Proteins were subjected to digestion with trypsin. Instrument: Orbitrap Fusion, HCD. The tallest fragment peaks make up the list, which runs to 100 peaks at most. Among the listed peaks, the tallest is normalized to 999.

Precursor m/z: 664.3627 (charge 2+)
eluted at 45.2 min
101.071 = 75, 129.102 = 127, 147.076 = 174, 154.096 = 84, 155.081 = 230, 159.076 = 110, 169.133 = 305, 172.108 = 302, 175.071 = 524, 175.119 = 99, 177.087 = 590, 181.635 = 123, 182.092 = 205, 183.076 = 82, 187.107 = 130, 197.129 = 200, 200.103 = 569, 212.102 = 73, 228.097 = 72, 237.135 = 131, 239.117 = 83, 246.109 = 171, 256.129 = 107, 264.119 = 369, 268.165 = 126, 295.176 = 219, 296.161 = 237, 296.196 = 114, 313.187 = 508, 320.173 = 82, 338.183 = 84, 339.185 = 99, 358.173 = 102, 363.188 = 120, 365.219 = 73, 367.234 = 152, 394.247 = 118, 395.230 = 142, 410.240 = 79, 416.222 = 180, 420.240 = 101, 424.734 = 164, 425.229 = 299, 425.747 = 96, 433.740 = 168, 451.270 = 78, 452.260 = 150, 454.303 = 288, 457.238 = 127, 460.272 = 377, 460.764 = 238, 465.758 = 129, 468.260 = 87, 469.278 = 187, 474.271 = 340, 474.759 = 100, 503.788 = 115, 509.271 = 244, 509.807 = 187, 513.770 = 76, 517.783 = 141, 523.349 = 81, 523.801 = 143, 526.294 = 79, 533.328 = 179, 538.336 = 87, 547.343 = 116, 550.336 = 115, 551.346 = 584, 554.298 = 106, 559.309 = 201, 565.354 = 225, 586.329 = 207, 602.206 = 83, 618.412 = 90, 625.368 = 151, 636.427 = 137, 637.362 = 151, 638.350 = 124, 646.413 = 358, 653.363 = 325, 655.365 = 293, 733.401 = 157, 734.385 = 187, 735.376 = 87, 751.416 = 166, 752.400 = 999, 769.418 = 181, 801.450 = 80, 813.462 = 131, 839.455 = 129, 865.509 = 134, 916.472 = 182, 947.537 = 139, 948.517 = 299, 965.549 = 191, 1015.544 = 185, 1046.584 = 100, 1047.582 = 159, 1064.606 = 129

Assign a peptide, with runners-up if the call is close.
QAIVDKNPVVSSA, probability 99%

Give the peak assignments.
752.400 is b7-NH3 | 177.087 is y2 | 200.103 is b2 | 175.071 is internal-SS | 313.187 is b3 | 264.119 is y3 | 474.271 is b9-H2O++ | 169.133 is internal-PV-CO | 172.108 is a2 | 948.517 is b9-NH3 | 425.229 is b8-NH3++ | 509.271 is b5-H2O | 296.161 is b3-NH3 | 295.176 is b3-H2O | 182.092 is b2-H2O | 559.309 is y6 | 197.129 is internal-PV | 965.549 is b9 | 1015.544 is y10 | 916.472 is y9 | 769.418 is b7 | 147.076 is internal-SS-CO | 246.109 is y3-H2O | 433.740 is b8++ | 751.416 is b7-H2O | 424.734 is b8-H2O++ | 1047.582 is b10-NH3 | 637.362 is b6-H2O | 523.801 is b10-H2O++ | 395.230 is b4-NH3 | 947.537 is b9-H2O | 187.107 is internal-VS | 1064.606 is b10 | 457.238 is internal-VDKN | 638.350 is b6-NH3 | 363.188 is y4 | 394.247 is b4-H2O | 296.196 is internal-PVV | 159.076 is y2-H2O | 358.173 is internal-DKN | 474.759 is b9-NH3++ | 183.076 is b2-NH3 | 801.450 is y8 | 410.240 is internal-NPVV | 101.071 is a1 | 212.102 is internal-NP

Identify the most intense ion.
Peak at m/z 752.400, assigned b7-NH3: the first 7 residues (QAIVDKN), charge 1+ after loss of ammonia.

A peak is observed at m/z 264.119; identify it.
m/z: 264.119 | Ion: y3 | Description: the last 3 residues (SSA), charge 1+

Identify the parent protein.
Coatomer subunit gamma (At4g34450, Q0WW26), residues 148 to 160.